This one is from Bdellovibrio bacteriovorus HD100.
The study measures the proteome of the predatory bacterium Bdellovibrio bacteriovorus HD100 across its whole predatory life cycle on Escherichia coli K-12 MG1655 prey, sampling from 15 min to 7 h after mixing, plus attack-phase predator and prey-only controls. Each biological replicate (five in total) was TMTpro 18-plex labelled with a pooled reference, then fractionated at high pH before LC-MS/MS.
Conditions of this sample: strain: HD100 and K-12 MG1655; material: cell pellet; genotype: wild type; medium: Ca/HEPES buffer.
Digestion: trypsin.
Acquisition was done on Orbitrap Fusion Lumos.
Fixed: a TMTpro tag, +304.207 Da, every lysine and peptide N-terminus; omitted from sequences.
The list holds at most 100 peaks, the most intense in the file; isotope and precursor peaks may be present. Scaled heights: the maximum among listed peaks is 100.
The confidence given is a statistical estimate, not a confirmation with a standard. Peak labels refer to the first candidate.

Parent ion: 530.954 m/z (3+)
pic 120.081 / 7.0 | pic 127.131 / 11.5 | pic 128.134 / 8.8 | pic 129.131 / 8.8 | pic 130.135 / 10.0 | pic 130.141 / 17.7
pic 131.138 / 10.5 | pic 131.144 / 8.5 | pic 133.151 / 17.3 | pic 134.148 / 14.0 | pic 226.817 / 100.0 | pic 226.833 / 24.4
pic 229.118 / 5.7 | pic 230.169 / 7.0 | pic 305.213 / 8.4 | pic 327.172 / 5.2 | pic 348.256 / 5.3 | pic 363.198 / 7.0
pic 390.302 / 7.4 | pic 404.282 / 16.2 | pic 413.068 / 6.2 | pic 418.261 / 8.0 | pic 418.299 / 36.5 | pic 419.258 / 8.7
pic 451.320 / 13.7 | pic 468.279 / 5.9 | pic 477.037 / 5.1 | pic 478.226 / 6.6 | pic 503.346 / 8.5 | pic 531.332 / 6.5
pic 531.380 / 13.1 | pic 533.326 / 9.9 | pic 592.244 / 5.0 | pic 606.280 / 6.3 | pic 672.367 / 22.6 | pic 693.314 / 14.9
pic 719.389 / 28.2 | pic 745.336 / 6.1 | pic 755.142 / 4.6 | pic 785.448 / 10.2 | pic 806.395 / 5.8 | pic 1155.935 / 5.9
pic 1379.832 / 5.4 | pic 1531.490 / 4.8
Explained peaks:
m/z 120.081: imm F
m/z 127.131: reporter
m/z 128.134: reporter
m/z 129.131: reporter
m/z 130.135: reporter
m/z 130.141: reporter
m/z 131.138: reporter
m/z 131.144: reporter
m/z 133.151: reporter
m/z 134.148: reporter
m/z 305.213: intact tag
m/z 363.198: y3
m/z 468.279: b1
m/z 478.226: y4
m/z 606.280: y5
m/z 672.367: b3
m/z 693.314: y6
m/z 785.448: b4
m/z 806.395: y7
Candidates, best first:
#1 YFGLLSQDSTR (prob. 0.99)
Modified residues: only the fixed ones
Formula: C65[13C]7H112N16[15N]2O22
Calculated monoisotopic mass: 1589.8374 Da
Matched intensity: 37%
Bonds covered: 7 of 10
Source protein: Uncharacterized protein (Bd2079, Q6MLD3)
Taxon: Bdellovibrio bacteriovorus
Order taken from the database: F2-G3, S9-R11